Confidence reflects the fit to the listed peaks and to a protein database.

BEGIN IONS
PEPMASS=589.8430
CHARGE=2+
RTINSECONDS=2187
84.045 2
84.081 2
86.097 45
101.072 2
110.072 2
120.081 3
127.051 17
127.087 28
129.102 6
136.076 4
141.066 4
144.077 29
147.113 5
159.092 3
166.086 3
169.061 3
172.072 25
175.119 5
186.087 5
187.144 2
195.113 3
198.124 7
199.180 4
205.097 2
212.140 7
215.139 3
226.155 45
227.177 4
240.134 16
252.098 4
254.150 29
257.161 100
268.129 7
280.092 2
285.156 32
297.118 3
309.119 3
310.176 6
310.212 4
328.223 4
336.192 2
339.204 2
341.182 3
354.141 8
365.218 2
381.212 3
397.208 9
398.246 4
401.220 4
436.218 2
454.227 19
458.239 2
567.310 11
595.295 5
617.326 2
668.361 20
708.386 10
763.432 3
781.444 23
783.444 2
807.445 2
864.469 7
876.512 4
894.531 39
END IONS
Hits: {"[+57.0215]-NILLTIGSYK": "probable, 85%", "something unlisted": "unlikely, 15%"}
Modified residues: carbamidomethylation on the N-terminus | Molecular formula: C54H91N13O16 | Matched intensity: 62% | Cleavages seen: 9 of 9 | From protein: Multifunctional protein CAD (CAD, P27708) | Protein positions: 1314-1323 | Species: Homo sapiens | Observed mass: 1177.671 Da | Order not shown by the fragments: none
Fragment ions: 84.081 = imm(K-NH3), 86.097 = imm(L/I), 129.102 = y1-H2O, 136.076 = imm(Y), 144.077 = a1, 147.113 = y1, 172.072 = b1, 187.144 = int(LT-CO), 199.180 = int(IL-CO), 215.139 = int(LT), 227.177 = int(IL), 257.161 = a2, 268.129 = b2-NH3, 285.156 = b2, 310.176 = y2, 310.212 = int(LLT-H2O), 328.223 = int(LLT), 381.212 = b3-NH3, 397.208 = y3, 436.218 = y4-H2O, 454.227 = y4, 567.310 = y5, 668.361 = y6, 763.432 = y7-H2O, 781.444 = y7, 876.512 = y8-H2O, 894.531 = y8

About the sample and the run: Source species: Homo sapiens. The sample: strain: HEK293T; material: cell lysate; genotype: overexpression of Flag-tagged CAD; treatment: HSV-1 infection. Proteolytic enzyme: trypsin. Spectra from Q Exactive, fragmentation method HCD.